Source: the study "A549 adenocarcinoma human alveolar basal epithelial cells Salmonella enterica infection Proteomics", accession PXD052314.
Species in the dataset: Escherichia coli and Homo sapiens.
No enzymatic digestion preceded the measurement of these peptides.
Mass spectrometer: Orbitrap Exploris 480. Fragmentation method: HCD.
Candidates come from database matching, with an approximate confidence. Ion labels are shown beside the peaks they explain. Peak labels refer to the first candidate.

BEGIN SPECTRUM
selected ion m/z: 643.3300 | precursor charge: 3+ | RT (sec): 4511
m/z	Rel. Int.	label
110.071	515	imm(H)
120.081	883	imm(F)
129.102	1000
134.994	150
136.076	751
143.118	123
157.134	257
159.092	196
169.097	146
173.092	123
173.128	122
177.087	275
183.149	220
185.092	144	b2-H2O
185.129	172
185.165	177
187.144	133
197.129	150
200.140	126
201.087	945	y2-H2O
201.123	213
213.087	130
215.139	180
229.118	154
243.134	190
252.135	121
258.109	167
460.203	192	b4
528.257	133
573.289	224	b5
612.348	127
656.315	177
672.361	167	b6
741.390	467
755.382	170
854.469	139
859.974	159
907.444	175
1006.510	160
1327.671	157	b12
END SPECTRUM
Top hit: TTQELVQAFTHAPATLEA
Match confidence: weak
Runners-up: none found